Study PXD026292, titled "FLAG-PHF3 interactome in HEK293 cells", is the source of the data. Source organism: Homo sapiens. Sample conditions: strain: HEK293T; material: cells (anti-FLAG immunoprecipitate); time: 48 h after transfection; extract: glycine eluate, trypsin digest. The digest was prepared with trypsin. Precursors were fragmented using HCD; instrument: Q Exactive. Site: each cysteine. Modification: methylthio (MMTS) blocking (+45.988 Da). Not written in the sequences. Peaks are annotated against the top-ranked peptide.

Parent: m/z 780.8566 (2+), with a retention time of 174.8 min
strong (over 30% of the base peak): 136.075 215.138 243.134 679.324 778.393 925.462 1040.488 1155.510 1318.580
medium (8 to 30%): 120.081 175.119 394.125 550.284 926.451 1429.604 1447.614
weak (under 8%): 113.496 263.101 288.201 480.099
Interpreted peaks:
175.119 → y(1) +R
288.201 → y(2) +L
550.284 → y(4) +CL
679.324 → y(5) +E
778.393 → y(6) +V
925.462 → y(7) +F
1040.488 → y(8) +D
1155.510 → y(9) +D
1318.580 → y(10) +Y
1447.614 → y(11) +E
243.134 → b(2) +IE
1429.604 → y(11)-H2O
215.138 → a(2)
263.101 → DF internal
394.125 → YDD internal
120.081 → imm. F
136.075 → imm. Y
Top hit: IEYDDFVECLLR
Assignment confidence: 99%
Other candidates: none
Elemental formula: C69H105N15O22S2
Mass error: -0.9 ppm
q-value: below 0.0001
Taxon: Homo sapiens
Order taken from the database: C9-L10